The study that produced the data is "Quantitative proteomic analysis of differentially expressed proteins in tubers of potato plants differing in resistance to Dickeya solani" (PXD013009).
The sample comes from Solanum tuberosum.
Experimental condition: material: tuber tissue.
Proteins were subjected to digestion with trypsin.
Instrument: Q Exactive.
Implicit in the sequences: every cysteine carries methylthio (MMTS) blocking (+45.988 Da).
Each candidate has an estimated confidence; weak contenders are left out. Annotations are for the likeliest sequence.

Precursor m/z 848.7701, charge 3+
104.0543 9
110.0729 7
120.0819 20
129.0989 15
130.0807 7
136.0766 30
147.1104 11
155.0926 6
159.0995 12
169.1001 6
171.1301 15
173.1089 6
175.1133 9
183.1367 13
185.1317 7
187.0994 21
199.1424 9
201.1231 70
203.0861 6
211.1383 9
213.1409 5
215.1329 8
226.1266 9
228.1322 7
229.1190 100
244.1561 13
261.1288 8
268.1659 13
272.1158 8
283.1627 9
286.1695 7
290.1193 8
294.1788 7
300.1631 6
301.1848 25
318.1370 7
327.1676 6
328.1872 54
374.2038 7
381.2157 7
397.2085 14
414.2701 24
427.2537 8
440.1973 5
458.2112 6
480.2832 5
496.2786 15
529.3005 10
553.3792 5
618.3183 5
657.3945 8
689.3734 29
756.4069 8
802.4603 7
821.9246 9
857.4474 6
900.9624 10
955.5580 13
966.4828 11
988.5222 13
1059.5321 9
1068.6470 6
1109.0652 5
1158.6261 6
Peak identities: y1 +K = 147.1104, y3 +GP = 301.1848, y4 +I = 414.2701, y5 +D = 529.3005, y6 +K = 657.3945, y9 +NAL = 955.5580, y10 +I = 1068.6470, y14(2+) = 756.4069, y15(2+) +M = 821.9246, y16(2+) +A = 857.4474, y17(2+) +S = 900.9624, y18(2+) +M = 966.4828, y20(2+) +SV = 1059.5321, y21(2+) +V = 1109.0652, b2 +DL = 229.1190, b3 +V = 328.1872, b4 +V = 427.2537, b5-18 = 496.2786, a2 = 201.1231, int(VV) = 199.1424, int(AM) = 203.0861, int(IN) = 228.1322, int(IGP) = 268.1659, int(MSA) = 290.1193, M immonium = 104.0543
Leading candidate: DLVVSVMSAMGEEQINALKDIGPK
Estimated probability: 0.99
Mods: none | Chemical formula: C109H186N28O37S2 | Calculated mass: 2543.2975 Da | Mass error: -3.6 ppm | Bonds covered: 15 of 23 | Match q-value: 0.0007 | Order taken from the database: D1-L2, S5-V6, G11-Q14, N16-L18, G22-P23